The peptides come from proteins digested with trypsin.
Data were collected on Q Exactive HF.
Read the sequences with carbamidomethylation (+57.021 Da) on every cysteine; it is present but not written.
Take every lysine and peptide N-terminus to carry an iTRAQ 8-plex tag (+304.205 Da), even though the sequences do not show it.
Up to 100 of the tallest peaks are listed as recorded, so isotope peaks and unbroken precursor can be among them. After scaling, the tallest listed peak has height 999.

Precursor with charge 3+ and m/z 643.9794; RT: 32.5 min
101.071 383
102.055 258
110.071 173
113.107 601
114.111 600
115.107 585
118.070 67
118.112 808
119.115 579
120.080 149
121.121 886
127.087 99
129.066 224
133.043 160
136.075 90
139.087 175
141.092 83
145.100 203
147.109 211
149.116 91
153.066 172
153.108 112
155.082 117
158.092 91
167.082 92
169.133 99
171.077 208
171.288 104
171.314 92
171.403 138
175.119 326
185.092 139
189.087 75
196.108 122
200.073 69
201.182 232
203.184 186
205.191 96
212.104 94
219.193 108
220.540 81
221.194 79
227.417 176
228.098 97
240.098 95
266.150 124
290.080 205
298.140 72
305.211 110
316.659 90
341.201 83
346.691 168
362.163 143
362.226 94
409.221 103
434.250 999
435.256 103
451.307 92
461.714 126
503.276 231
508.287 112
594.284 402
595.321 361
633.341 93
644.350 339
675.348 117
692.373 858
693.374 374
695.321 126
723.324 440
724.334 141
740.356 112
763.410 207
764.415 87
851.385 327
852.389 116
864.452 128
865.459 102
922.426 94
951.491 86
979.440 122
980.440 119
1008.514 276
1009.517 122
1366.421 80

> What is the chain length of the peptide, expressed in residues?
A total of 15 residues.

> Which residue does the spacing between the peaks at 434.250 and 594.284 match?
For a gap of 160.034, the match is cysteine (C) with carbamidomethylation, with residue mass 160.031.

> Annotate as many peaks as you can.
101.071 (imm(Q)) | 102.055 (imm(E)) | 113.107 (reporter ion) | 114.111 (reporter ion) | 115.107 (reporter ion) | 118.112 (reporter ion) | 119.115 (reporter ion) | 121.121 (reporter ion) | 129.066 (internal AG) | 133.043 (imm(C(cam))) | 158.092 (y1-NH3) | 167.082 (internal PS-H2O) | 171.077 (internal ST-H2O) | 175.119 (y1) | 185.092 (internal PS) | 189.087 (internal ST) | 196.108 (y3-H2O^2) | 290.080 (internal CE) | 305.211 (whole tag) | 346.691 (y6^2) | 409.221 (y3) | 434.250 (b1) | 435.256 (b1 M+1) | 508.287 (y4) | 594.284 (b2) | 595.321 (y5) | 675.348 (y6-NH3) | 692.373 (y6) | 693.374 (y6 M+1) | 723.324 (b3) | 724.334 (b3 M+1) | 763.410 (y7) | 764.415 (y7 M+1) | 851.385 (b4) | 852.389 (b4 M+1) | 864.452 (y8) | 865.459 (y8 M+1) | 922.426 (b5) | 951.491 (y9) | 979.440 (b6) | 980.440 (b6 M+1) | 1008.514 (y10) | 1009.517 (y10 M+1)

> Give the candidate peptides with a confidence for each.
ECEQAGSTAPSVFSR
ID confidence: very strong

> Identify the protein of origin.
Musculoskeletal embryonic nuclear protein 1 (MUSTN1, A0A452FFJ4), residues 50 to 64.